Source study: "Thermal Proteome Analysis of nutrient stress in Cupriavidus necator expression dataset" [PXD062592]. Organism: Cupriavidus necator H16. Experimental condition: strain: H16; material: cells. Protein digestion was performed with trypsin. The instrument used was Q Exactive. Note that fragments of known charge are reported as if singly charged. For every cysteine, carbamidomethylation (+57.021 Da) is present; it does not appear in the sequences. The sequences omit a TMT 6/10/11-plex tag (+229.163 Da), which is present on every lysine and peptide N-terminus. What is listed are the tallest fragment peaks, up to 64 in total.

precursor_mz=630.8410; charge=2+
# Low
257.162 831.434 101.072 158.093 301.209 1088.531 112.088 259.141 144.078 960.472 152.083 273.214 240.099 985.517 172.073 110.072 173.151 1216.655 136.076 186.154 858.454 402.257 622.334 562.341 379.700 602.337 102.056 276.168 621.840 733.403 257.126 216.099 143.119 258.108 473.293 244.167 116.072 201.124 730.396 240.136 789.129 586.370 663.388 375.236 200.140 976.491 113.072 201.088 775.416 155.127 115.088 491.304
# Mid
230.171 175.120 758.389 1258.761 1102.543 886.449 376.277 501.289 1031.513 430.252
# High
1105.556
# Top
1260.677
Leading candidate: AEAEQQVTR
Match probability: 0.99
Modified residues: only the fixed ones
Elemental formula: C49[13C]4H90N15[15N]O19
Precursor mass error: +0.1 ppm
Intensity explained: 63%
Bond coverage: 7 of 8
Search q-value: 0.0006
Source protein: ATP synthase subunit b (atpF, Q0K5M3)
Location: 107-115
Order not fixed by the main ion series: E4-Q5
Peaks accounted for: [(101.07, "immonium Q"), (102.06, "immonium E"), (112.09, "immonium R-NH3"), (158.09, "y1-NH3"), (175.12, "y1"), (230.17, "tag ion"), (259.14, "y2-NH3"), (273.21, "a1"), (276.17, "y2"), (301.21, "b1"), (375.24, "y3"), (402.26, "a2"), (430.25, "b2"), (473.29, "a3"), (501.29, "b3"), (621.84, "parent-H2O++"), (622.33, "parent-NH3++"), (730.40, "a5"), (758.39, "b5"), (831.43, "y7"), (858.45, "a6"), (886.45, "b6"), (960.47, "y8"), (985.52, "b7"), (1260.68, "parent")]